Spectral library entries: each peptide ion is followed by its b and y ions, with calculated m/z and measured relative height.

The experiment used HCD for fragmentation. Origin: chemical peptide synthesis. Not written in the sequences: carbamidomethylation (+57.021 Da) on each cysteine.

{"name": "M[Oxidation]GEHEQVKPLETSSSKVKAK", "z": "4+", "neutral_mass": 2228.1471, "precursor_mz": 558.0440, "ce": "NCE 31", "msms": [[147.11,173,"y1"],[205.06,44,"b2"],[218.15,129,"y2"],[334.11,67,"b3"],[346.24,74,"y3"],[364.64,52,"b6^2"],[374.24,75,"y7^2"],[425.58,276,"y12^3"],[445.31,210,"y4"],[468.28,155,"y9^2"],[468.28,155,"y13^3"],[532.80,108,"y10^2"],[573.41,80,"y5"],[589.34,162,"y11^2"],[600.21,67,"b5"],[632.69,202,"y17^3"],[637.87,999,"y12^2"],[647.81,61,"b11^2"],[660.44,71,"y6"],[671.34,43,"b18^3"],[694.71,127,"y19^3"],[701.92,91,"y13^2"],[728.27,190,"b6"],[747.47,119,"y7"],[827.34,478,"b7"],[834.50,78,"y8"],[935.55,69,"y9"],[955.43,60,"b8"],[1064.59,117,"y10"]]}

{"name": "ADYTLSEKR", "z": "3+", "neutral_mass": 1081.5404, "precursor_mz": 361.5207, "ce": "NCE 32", "msms": [[152.11,30,"y2^2"],[175.12,999,"y1"],[187.07,617,"b2"],[260.15,53,"y4^2"],[303.21,764,"y2"],[316.69,100,"y5^2"],[367.21,99,"y6^2"],[432.26,729,"y3"],[519.29,759,"y4"],[632.37,580,"y5"],[733.42,515,"y6"]]}

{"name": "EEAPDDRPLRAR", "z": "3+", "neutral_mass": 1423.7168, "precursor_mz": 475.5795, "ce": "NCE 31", "msms": [[175.12,179,"y1"],[259.09,328,"b2"],[384.75,420,"y6^2"],[442.26,496,"y7^2"],[499.78,156,"y8^2"],[548.30,999,"y9^2"],[583.82,775,"y10^2"],[648.34,207,"y11^2"]]}

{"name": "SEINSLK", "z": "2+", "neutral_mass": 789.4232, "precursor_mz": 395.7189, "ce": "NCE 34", "msms": [[147.11,325,"y1"],[217.08,564,"b2"],[260.20,243,"y2"],[330.17,6,"b3"],[347.23,396,"y3"],[461.27,525,"y4"],[574.36,999,"y5"],[703.40,106,"y6"]]}

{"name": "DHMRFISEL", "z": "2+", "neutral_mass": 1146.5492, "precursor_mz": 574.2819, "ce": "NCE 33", "msms": [[132.10,559,"y1"],[253.09,999,"b2"],[261.14,215,"y2"],[270.62,187,"b4^2"],[344.16,446,"b5^2"],[348.18,755,"y3"],[384.13,122,"b3"],[400.70,215,"b6^2"],[444.21,379,"b7^2"],[461.26,144,"y4"],[508.73,200,"b8^2"],[516.77,193,"y8^2"],[540.23,253,"b4"],[687.30,485,"b5"],[764.43,325,"y6"],[800.39,423,"b6"],[887.42,319,"b7"],[895.47,910,"y7"],[1016.46,449,"b8"]]}

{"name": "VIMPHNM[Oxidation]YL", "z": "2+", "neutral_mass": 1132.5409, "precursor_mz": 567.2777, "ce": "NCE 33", "msms": [[132.10,105,"y1"],[213.16,999,"b2"],[295.17,114,"y2"],[344.20,18,"b3"],[420.20,25,"b7^2"],[442.20,36,"y3"],[556.24,89,"y4"],[692.35,28,"b6"],[693.30,725,"y5"],[790.36,744,"y6"],[839.39,131,"b7"],[921.40,543,"y7"],[1002.45,39,"b8"],[1034.48,84,"y8"]]}

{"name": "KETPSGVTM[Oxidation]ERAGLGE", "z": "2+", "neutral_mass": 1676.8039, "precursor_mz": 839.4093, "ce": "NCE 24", "msms": [[148.06,178,"y1"],[258.14,237,"b2"],[359.19,999,"b3"],[602.33,172,"y6"],[660.32,696,"y13^2"],[699.37,267,"b7"],[710.84,953,"y14^2"],[737.37,447,"b14^2"],[765.88,814,"b15^2"],[775.36,422,"y15^2"],[979.45,360,"y9"],[1319.63,790,"y13"],[1420.67,252,"y14"]]}

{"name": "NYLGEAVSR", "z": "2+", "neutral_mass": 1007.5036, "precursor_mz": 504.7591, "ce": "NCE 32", "msms": [[175.12,57,"y1"],[262.15,41,"y2"],[278.11,253,"b2"],[361.22,40,"y3"],[366.21,6,"y7^2"],[391.20,186,"b3"],[432.26,165,"y4"],[447.74,3,"y8^2"],[448.22,3,"b4"],[561.30,83,"y5"],[618.32,999,"y6"],[648.30,2,"b6"],[731.40,884,"y7"],[894.47,24,"y8"]]}

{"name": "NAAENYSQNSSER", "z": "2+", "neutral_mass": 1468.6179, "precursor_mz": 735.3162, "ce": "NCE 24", "msms": [[175.12,61,"y1"],[186.09,442,"b2"],[257.12,335,"b3"],[304.16,43,"y2"],[386.17,280,"b4"],[391.19,113,"y3"],[478.23,143,"y4"],[485.71,6,"y8^2"],[500.21,124,"b5"],[542.74,57,"y9^2"],[592.27,236,"y5"],[607.26,44,"y10^2"],[642.78,312,"y11^2"],[663.27,231,"b6"],[678.29,94,"y12^2"],[720.33,236,"y6"],[750.31,44,"b7"],[807.36,999,"y7"],[878.36,35,"b8"],[970.42,424,"y8"],[992.41,27,"b9"],[1079.44,26,"b10"],[1084.47,648,"y9"],[1213.51,508,"y10"],[1284.55,292,"y11"],[1295.51,16,"b12"]]}

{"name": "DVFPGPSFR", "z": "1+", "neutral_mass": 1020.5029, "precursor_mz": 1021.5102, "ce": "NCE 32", "msms": [[175.12,192,"y1"],[322.19,41,"y2"],[362.17,32,"b3"],[506.27,61,"y4"],[660.35,213,"y6"],[807.41,68,"y7"],[906.48,999,"y8"]]}